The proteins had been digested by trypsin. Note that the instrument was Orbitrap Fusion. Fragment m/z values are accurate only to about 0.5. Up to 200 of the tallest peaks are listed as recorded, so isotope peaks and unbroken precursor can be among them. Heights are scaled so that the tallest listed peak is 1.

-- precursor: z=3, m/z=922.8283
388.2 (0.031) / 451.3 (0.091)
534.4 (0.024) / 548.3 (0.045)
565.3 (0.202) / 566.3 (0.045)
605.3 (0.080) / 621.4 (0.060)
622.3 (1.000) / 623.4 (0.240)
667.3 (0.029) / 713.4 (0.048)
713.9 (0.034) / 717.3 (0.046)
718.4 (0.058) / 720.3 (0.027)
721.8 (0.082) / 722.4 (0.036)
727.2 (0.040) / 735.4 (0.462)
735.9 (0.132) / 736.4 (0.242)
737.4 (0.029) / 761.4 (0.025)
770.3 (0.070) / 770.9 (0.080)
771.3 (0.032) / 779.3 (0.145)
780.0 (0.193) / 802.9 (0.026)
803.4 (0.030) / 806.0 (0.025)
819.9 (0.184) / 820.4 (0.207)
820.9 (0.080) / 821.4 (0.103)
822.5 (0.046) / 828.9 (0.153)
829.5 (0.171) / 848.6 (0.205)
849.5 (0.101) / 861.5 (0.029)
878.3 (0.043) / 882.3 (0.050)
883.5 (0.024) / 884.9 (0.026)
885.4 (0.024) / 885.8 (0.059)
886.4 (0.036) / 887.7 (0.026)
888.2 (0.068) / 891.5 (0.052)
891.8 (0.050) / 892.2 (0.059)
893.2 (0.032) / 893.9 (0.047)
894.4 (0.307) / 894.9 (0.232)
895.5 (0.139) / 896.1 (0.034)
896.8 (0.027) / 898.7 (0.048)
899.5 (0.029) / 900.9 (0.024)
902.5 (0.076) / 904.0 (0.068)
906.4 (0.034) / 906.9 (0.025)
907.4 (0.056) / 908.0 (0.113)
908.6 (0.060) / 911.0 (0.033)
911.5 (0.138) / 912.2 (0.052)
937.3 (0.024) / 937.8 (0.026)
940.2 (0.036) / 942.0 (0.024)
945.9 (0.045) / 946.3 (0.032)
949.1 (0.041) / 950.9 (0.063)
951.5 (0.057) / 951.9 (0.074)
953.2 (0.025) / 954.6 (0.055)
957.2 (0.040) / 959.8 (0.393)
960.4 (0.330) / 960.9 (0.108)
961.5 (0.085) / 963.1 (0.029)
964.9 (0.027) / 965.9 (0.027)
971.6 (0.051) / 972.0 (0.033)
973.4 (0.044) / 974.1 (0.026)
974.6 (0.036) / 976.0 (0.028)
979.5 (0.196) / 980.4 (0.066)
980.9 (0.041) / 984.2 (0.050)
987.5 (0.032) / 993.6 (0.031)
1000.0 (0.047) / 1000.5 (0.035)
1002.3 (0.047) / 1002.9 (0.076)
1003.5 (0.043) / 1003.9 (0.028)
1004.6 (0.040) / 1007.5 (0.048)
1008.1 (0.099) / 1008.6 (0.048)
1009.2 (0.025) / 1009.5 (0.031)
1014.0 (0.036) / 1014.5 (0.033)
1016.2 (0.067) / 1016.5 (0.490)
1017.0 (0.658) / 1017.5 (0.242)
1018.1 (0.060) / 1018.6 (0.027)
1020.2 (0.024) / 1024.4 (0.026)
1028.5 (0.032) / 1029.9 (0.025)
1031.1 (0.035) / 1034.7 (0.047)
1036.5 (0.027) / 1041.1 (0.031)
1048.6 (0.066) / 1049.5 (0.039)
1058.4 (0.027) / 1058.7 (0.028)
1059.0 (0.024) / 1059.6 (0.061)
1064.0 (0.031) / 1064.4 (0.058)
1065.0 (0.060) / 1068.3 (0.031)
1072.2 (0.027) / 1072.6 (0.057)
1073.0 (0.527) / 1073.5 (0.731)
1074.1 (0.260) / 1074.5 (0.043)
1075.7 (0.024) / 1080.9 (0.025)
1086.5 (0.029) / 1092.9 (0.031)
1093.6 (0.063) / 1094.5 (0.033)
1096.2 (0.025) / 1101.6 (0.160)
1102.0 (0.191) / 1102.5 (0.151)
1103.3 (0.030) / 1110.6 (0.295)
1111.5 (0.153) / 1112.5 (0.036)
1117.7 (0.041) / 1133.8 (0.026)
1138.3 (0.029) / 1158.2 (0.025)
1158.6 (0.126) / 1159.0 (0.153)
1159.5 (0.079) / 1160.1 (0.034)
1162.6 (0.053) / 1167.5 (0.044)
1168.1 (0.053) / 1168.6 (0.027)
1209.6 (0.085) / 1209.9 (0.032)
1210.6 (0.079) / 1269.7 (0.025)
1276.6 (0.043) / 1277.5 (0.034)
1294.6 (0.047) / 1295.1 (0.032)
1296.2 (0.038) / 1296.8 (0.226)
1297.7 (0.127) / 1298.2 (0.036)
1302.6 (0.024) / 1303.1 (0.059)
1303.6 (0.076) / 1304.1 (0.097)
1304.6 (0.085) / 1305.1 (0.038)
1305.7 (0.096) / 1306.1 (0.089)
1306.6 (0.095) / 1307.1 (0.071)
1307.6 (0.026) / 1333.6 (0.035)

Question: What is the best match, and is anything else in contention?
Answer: [TMTpro]-QTWTVQNNGHSVMMLLGNK[TMTpro] [99%]

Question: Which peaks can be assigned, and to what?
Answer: 451.3 = y1; 534.4 = b2; 565.3 = y2; 566.3 = y2 M+1; 605.3 = y3-NH3 or y8(2+); 622.3 = y3; 623.4 = y3 M+1; 735.4 = y4; 735.9 = b10(2+); 779.3 = b11(2+); 819.9 = b12-H2O(2+); 828.9 = b12(2+); 848.6 = y5; 849.5 = y5 M+1; 894.4 = b13(2+); 959.8 = b14(2+); 979.5 = y6; 980.4 = y6 M+1; 1017.0 = b15(2+); 1048.6 = b6; 1049.5 = b6 M+1; 1073.5 = b16(2+); 1102.0 = b17(2+); 1110.6 = y7; 1111.5 = y7 M+1; 1158.6 = b18(2+) or y18-H2O(2+); 1162.6 = b7; 1209.6 = y8; 1276.6 = b8; 1277.5 = b8 M+1; 1296.8 = y9; 1297.7 = y9 M+1; 1333.6 = b9